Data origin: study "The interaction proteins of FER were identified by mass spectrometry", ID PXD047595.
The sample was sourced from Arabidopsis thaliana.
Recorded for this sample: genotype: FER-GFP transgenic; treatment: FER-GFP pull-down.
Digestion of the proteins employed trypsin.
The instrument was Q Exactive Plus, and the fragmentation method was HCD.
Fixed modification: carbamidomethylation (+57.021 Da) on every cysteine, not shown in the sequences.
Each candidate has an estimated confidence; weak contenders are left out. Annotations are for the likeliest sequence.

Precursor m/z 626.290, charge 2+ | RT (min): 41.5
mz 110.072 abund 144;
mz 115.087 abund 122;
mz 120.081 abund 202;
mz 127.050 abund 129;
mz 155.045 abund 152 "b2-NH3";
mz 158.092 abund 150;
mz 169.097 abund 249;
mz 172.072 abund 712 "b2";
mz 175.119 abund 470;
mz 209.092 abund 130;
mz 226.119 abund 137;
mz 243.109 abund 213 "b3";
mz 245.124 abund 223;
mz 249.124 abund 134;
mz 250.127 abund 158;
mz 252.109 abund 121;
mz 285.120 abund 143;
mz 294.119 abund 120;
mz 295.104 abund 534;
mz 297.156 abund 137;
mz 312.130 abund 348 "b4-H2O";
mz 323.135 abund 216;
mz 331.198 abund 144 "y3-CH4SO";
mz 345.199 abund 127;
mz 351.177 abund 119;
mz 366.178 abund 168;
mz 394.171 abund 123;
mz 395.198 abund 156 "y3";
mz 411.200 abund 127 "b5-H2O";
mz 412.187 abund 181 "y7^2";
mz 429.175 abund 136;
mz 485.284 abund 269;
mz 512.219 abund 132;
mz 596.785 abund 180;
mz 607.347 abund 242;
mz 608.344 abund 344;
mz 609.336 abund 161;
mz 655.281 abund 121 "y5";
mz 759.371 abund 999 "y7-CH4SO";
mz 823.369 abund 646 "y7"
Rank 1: GNASVPAMEM(ox)TK [fairly high, 85%]
Modified residues: oxidation on M10
Molecular formula: C50H86N14O19S2
Monoisotopic mass: 1250.5635 Da
Matched intensity: 41%
Cleavages seen: 5 of 11
Order not fixed by the main ion series: G1-N2, S4-V5, P6-A7, M8-E9, M10-K12